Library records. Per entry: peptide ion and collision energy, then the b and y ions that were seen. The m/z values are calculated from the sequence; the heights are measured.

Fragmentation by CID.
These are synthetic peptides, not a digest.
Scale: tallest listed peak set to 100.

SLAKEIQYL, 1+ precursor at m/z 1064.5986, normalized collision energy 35
400.255 5 b4+
423.224 1 y3+
529.298 23 b5+
536.308 1 y4+
642.382 48 b6+
665.350 1 y5+
770.441 42 b7+
793.445 14 y6+
864.483 15 y7+
933.504 100 b8+
977.567 1 y8+

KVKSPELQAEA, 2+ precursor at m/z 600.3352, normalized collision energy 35
219.098 3 y2+
228.171 8 b2+
270.679 1 b5++
290.135 8 y3+
335.200 1 b6++
356.266 17 b3+
391.742 2 b7++
418.193 9 y4+
443.298 13 b4+
455.771 12 b8++
491.290 29 b9++
531.277 6 y5+
536.288 2 y10++
540.350 4 b5+
555.811 100 b10++
660.320 1 y6+
669.393 16 b6+
757.373 27 y7+
782.477 31 b7+
844.405 25 y8+
910.536 49 b8+
972.500 21 y9+
981.573 32 b9+
1071.568 21 y10+
1110.615 1 b10+

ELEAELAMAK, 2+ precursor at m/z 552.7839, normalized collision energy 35
218.150 34 y2+
243.134 13 b2+
267.159 1 y5++
349.190 80 y3+
367.199 9 y7++
372.177 14 b3+
420.228 85 y4+
431.721 25 y8++
443.214 20 b4+
488.263 12 y9++
533.312 100 y5+
572.256 6 b5+
662.354 72 y6+
685.340 7 b6+
733.391 64 y7+
756.377 13 b7+
862.434 42 y8+
887.418 11 b8+
958.455 9 b9+
975.518 7 y9+